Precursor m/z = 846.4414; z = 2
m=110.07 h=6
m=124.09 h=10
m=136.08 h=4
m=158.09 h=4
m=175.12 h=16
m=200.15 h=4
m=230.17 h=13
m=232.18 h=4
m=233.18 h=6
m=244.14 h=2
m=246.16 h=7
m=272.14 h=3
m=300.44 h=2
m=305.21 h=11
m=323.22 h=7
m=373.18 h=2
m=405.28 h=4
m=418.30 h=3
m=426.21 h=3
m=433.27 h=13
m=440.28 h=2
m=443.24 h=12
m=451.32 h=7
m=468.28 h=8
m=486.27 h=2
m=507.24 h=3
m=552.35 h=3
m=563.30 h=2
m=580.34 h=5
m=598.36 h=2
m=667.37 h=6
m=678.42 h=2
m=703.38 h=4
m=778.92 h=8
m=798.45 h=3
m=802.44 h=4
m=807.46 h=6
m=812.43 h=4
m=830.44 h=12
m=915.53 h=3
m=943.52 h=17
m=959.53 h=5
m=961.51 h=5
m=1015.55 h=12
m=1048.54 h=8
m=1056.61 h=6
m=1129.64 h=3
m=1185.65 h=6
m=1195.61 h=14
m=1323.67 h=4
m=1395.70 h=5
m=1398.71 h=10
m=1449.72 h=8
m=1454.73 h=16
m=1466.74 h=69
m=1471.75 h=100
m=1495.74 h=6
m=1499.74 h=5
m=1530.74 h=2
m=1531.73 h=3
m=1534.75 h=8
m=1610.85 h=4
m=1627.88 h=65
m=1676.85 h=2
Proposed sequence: (+304.21)-QFSYLIENM(+15.99)AR
Probability correct: 0.99
Modified residues: a TMTpro tag on the N-terminus and oxidation on M9
Theoretical neutral mass: 1690.8673 Da
Share of listed intensity explained: 29%
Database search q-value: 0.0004
Protein: Small ribosomal subunit protein uS2m (MRPS2, Q9Y399)
Protein positions: 150-160
Annotation:
m=110.07 h=6 unassigned
m=124.09 h=10 unassigned
m=136.08 h=4 imm. Y
m=158.09 h=4 y(1)-NH3
m=175.12 h=16 y(1)
m=200.15 h=4 unassigned
m=230.17 h=13 unassigned
m=232.18 h=4 unassigned
m=233.18 h=6 unassigned
m=244.14 h=2 unassigned
m=246.16 h=7 y(2)
m=272.14 h=3 unassigned
m=300.44 h=2 unassigned
m=305.21 h=11 tag ion
m=323.22 h=7 unassigned
m=373.18 h=2 unassigned
m=405.28 h=4 a(1)
m=418.30 h=3 unassigned
m=426.21 h=3 unassigned
m=433.27 h=13 b(1)
m=440.28 h=2 unassigned
m=443.24 h=12 y(4)-CH4SO
m=451.32 h=7 unassigned
m=468.28 h=8 unassigned
m=486.27 h=2 unassigned
m=507.24 h=3 y(4)
m=552.35 h=3 a(2)
m=563.30 h=2 unassigned
m=580.34 h=5 b(2)
m=598.36 h=2 unassigned
m=667.37 h=6 b(3)
m=678.42 h=2 unassigned
m=703.38 h=4 unassigned
m=778.92 h=8 unassigned
m=798.45 h=3 y(7)-CH4SO
m=802.44 h=4 a(4)
m=807.46 h=6 unassigned
m=812.43 h=4 b(4)-H2O
m=830.44 h=12 b(4)
m=915.53 h=3 a(5)
m=943.52 h=17 b(5)
m=959.53 h=5 unassigned
m=961.51 h=5 y(8)-CH4SO
m=1015.55 h=12 unassigned
m=1048.54 h=8 y(9)-CH4SO
m=1056.61 h=6 b(6)
m=1129.64 h=3 unassigned
m=1185.65 h=6 b(7)
m=1195.61 h=14 y(10)-CH4SO
m=1323.67 h=4 unassigned
m=1395.70 h=5 unassigned
m=1398.71 h=10 unassigned
m=1449.72 h=8 unassigned
m=1454.73 h=16 unassigned
m=1466.74 h=69 unassigned
m=1471.75 h=100 unassigned
m=1495.74 h=6 unassigned
m=1499.74 h=5 b(10)-H2O
m=1530.74 h=2 unassigned
m=1531.73 h=3 unassigned
m=1534.75 h=8 unassigned
m=1610.85 h=4 unassigned
m=1627.88 h=65 unassigned
m=1676.85 h=2 unassigned

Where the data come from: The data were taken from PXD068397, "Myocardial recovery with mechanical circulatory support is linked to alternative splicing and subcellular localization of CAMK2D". The sample analysed here came from Homo sapiens. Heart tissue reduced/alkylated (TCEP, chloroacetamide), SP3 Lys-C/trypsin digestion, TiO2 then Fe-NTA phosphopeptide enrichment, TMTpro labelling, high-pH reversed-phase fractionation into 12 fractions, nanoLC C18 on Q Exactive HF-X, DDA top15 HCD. Protease used: trypsin. Instrument of acquisition: Q Exactive HF-X. Charge deconvolution was applied to those fragments whose charge was readable.